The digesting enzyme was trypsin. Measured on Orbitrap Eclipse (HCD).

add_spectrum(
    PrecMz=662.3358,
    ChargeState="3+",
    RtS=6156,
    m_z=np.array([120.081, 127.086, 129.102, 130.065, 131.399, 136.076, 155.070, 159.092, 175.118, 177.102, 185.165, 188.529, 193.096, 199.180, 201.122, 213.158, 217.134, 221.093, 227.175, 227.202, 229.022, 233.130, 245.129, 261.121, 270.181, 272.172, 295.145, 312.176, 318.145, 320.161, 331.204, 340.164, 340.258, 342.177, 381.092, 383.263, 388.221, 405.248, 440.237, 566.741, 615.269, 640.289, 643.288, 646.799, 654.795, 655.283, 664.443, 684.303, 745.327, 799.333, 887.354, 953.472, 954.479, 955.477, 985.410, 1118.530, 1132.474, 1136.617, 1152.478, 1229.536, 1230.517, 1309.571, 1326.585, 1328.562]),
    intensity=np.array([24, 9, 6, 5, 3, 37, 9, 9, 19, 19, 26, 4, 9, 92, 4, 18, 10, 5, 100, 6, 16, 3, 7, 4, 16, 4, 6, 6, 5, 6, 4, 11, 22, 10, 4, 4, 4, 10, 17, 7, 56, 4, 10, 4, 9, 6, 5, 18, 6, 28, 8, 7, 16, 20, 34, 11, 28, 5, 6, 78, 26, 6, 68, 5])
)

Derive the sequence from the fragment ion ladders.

Precursor m/z 662.3358 at 3+ works out to 1983.986 Da neutral mass.

Stepping through the y ions from the C-terminus, beginning from water plus a proton (19.018):
y1 175.118: +156.100 = R
y2 312.176: +137.058 = H
y3 440.237: +128.061 = Q
y5 684.303: +244.066 = a gap that may be D + E (this step gives no order)
y6 799.333: +115.030 = D
y7 985.410: +186.077 = W
y8 1132.474: +147.064 = F
y9 1229.536: +97.062 = P
y10 1326.585: +97.049 = P
The last y ion falls 658.41 short of MH+, which corresponds to an open gap

Take a proton (1.007) as the start and read the b series from the N-terminus:
b2 227.175: +226.168 = tentatively L/I + L/I
b3 340.258: +113.083 = L/I

Joining the ladders at b 340.258 and y 1326.585: 319.16 = a gap that may be R + Y (this step gives no order)

What the steps support is <226.168>L<319.16>PPFWD<244.066>QHR; they leave the rest open. Read L as L or I.

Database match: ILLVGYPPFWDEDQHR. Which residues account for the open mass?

- IL: calculated 226.168, observed 226.168
- VGY: calculated 319.153, observed 319.16
- ED: calculated 244.070, observed 244.066
Total: 1983.984 Da calculated, 1983.986 Da from the precursor.

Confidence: near certain
Marked peaks:
mz,ion
175.118,y1+
312.176,y2+
440.237,y3+
684.303,y5+
799.333,y6+
985.410,y7+
1132.474,y8+
566.741,y8++
1229.536,y9+
615.269,y9++
1326.585,y10+
745.327,y11++
227.175,b2+
340.258,b3+
1309.571,y10-NH3+
654.795,y10-H2O++
655.283,y10-NH3++
199.180,a2+
185.165,internal LV-CO
193.096,internal GY-CO
213.158,internal LV
217.134,internal PF-CO
221.093,internal GY
233.130,internal YP-CO
245.129,internal PF
261.121,internal YP
270.181,internal LVG
318.145,internal GYP
320.161,internal VGY
383.263,internal LLVG
643.288,internal PPFWD
120.081,imm(F)
136.076,imm(Y)
159.092,imm(W)